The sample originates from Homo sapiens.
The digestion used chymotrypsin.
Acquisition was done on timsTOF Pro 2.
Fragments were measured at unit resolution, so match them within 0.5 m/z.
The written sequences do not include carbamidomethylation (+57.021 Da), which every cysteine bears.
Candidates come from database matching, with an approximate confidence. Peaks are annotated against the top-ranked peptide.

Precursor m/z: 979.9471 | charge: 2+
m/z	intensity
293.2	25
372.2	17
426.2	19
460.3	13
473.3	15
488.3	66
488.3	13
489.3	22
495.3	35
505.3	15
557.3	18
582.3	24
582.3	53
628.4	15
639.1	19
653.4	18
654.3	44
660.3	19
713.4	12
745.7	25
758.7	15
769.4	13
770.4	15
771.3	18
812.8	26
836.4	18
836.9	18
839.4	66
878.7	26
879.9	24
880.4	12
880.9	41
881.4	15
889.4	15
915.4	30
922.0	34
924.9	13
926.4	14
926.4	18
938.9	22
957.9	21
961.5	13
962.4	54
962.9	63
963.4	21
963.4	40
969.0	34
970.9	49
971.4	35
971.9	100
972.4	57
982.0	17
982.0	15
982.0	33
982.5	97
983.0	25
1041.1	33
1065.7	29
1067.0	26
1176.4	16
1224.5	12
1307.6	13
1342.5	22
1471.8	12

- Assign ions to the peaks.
  460.3 (a5) | 488.3 (b5) | 495.3 (y4) | 582.3 (y5) | 653.4 (y6) | 713.4 (b7-H2O) | 836.4 (y16++) | 839.4 (y8) | 926.4 (y9) | 970.9 (precursor-H2O++) | 1342.5 (y13) | 1471.8 (y14)

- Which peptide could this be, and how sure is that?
  ISSSLENSTNSADASSNKF 0.99

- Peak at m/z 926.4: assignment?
  m/z 926.4 represents y9, namely the last 9 residues (SADASSNKF), charge 1+.

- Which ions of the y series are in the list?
  y4, y5, y6, y8, y9, y13, y14 and y16.